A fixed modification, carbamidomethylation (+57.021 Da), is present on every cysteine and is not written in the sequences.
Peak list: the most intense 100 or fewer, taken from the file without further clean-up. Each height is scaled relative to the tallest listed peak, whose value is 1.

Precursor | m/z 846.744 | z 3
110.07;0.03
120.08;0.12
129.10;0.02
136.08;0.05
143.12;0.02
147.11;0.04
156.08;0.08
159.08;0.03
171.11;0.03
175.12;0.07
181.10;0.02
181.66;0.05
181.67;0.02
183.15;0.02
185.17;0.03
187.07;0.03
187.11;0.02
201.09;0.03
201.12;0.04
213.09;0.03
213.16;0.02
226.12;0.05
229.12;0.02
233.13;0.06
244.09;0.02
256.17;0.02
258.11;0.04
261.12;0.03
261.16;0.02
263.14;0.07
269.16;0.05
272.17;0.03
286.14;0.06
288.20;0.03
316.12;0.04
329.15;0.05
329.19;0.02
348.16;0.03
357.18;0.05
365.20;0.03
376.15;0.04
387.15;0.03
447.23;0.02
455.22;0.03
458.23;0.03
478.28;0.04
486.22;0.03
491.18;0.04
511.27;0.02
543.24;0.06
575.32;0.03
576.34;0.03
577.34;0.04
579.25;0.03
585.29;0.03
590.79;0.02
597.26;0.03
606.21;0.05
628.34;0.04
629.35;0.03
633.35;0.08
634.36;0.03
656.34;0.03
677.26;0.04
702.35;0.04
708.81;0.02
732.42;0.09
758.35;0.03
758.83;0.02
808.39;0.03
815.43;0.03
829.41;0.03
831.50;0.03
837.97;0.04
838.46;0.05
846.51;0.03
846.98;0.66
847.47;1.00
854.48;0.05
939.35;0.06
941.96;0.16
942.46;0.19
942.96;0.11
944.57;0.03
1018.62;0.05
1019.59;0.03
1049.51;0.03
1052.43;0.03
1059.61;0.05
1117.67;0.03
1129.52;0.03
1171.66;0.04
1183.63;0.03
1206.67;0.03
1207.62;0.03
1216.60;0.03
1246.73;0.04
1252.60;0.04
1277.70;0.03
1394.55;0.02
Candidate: VADAEGIPYDDDAFDLVVGHAVLH
Estimated confidence: high
Mods: none
Matched intensity: 33%
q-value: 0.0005
Protein match: Conserved protein (Rv3038c, I6YAZ1)
Location: 132-155
Protein's organism: Mycobacterium tuberculosis
Precursor neutral mass: 2537.210 Da
Marked peaks: 942.46 y17++ M+1, 941.96 y17++, 120.08 immonium F, 942.96 y17++ M+2, 732.42 y7+, 633.35 y6+, 156.08 y1+, 286.14 b3+, 543.24 b6+, 136.08 immonium Y, 1059.61 y10+, 606.21 internal-PYDDD, 269.16 y2+, 357.18 b4+, 258.11 internal-ADA, 628.34 a7+, 376.15 internal-PYD, 316.12 internal-DAE, 491.18 internal-PYDD, 656.34 b7+, 1206.67 y11+, 1277.70 y12+, 831.50 y8+, 110.07 immonium H, 944.57 y9+, 458.23 a5+, 365.20 internal-VGHA, 486.22 b5+, 576.34 y5+, 634.36 y6+ M+1, 387.15 internal-ADAE, 171.11 b2+, 143.12 a2+, 329.19 a4+, 256.17 internal-VVG

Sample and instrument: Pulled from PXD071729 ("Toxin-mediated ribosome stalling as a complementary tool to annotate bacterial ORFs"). Organism of origin: Mycobacterium tuberculosis H37Rv. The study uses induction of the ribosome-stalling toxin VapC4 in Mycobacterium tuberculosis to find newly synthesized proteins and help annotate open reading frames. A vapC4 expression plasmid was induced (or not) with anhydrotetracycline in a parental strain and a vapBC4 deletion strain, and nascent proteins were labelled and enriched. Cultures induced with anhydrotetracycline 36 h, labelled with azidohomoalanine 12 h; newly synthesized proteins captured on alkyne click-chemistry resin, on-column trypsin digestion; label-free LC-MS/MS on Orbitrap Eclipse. enzyme=trypsin. Instrument = Orbitrap Eclipse.